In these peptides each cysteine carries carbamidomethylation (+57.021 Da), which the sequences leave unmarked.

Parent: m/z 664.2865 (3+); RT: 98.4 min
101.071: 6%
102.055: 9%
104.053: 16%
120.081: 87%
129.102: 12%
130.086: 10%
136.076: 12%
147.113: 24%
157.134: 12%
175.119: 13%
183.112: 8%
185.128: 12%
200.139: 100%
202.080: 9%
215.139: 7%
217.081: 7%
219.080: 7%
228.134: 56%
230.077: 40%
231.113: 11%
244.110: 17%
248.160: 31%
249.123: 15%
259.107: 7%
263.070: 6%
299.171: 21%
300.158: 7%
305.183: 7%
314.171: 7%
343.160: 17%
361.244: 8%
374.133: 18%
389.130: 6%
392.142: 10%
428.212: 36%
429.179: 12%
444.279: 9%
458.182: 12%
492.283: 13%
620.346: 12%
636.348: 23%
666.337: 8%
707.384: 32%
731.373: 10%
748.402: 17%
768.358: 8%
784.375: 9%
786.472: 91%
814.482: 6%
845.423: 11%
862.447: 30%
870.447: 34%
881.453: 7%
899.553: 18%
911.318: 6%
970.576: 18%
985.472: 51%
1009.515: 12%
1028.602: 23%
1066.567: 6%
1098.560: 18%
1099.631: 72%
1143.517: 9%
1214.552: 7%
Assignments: y(1) +K 147.113; y(2) +T 248.160; y(3) +I 361.244; y(4) +M 492.283; y(5) +Q 620.346; y(6) +Q 748.402; y(7) +N 862.447; y(8) +F 1009.515; b(3) +EFD 392.142; b(8) 911.318; y(1)-H2O 129.102; y(1)-NH3 130.086; y(6)-NH3 731.373; y(7)-NH3 845.423; b(2)-H2O 259.107; b(3)-H2O 374.133; a(1) 102.055; a(2) 249.123; internal SEGD 389.130; Q immonium 101.071; M immonium 104.053; F immonium 120.081
Assignment: EFDMSEGDAFNQQMITK
Posterior probability: 99%
Runners-up: n/a
Molecular formula: C84H127N21O31S2
Monoisotopic mass: 1989.8448 Da
Error: -3.6 ppm
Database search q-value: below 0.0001
Measured neutral mass: 1989.838 Da
Stretches of unproven order: E1-D3, M4-D8
Probably mixed in: NIAEIPSALIGTK (2+), giving b(2) 228.134; b(3) 299.171; y(3) 305.183; b(4) 428.212; y(8) 786.472; y(9) 899.553; y(10) 1028.602; y(11) 1099.631

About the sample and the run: Cleavage enzyme: trypsin. Instrument and fragmentation method: Orbitrap Exploris 480, HCD.